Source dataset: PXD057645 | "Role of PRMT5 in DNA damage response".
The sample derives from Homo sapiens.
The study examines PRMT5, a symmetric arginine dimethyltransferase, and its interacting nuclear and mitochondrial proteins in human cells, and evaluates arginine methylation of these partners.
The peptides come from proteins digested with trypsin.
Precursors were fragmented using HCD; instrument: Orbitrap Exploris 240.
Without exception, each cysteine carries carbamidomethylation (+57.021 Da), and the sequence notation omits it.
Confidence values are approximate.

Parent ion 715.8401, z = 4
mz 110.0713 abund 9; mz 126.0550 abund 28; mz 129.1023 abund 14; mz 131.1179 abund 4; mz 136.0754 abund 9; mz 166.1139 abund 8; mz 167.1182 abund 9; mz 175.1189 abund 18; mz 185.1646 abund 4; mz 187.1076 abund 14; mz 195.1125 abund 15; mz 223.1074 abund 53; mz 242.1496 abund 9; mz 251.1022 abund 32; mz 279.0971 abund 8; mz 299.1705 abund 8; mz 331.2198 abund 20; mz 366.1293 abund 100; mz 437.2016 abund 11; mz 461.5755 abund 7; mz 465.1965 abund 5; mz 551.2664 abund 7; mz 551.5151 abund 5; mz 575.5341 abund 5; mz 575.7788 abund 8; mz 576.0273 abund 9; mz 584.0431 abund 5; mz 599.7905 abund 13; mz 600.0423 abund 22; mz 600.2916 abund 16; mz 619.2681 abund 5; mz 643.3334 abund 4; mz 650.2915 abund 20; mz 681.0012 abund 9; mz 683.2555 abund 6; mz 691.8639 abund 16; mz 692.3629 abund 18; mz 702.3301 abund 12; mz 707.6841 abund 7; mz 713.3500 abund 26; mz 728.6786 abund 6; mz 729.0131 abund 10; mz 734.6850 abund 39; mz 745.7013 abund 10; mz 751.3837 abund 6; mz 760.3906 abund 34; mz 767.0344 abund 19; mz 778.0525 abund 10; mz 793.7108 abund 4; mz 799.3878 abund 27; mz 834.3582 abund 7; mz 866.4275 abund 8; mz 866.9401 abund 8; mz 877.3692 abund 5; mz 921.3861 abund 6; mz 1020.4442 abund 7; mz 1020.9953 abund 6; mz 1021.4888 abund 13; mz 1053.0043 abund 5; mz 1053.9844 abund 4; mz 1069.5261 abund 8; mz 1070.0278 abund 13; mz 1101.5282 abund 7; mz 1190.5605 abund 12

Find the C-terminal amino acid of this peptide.
Arginine, written R.

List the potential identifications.
SYDVPPPPM(+15.99)EPDHPFYSNISKDRR
ID confidence: confident
Not ruled out: nothing close

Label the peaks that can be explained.
110.0713 is imm(H) | 136.0754 is imm(Y) | 166.1139 is y2^2 | 167.1182 is internal-PP-28 | 175.1189 is y1 | 195.1125 is internal-PP | 223.1074 is a2 | 251.1022 is b2 | 279.0971 is internal-YD | 331.2198 is y2 | 366.1293 is b3 | 437.2016 is a4 | 461.5755 is y11^3 | 465.1965 is b4 | 643.3334 is y10^2 | 691.8639 is y11^2 | 692.3629 is y11^2+i | 702.3301 is y17^3 | 734.6850 is y18^3 | 751.3837 is y12-18^2 | 760.3906 is y12^2 | 767.0344 is y19^3 | 799.3878 is y20^3 | 866.4275 is y14^2 | 1020.9953 is y17-64^2 | 1021.4888 is y17-64^2+i | 1053.0043 is y17^2 | 1069.5261 is y18-64^2 | 1070.0278 is y18-64^2+i | 1101.5282 is y18^2

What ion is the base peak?
The m/z 366.1293 peak is b3, meaning the first 3 residues (SYD), charge 1+.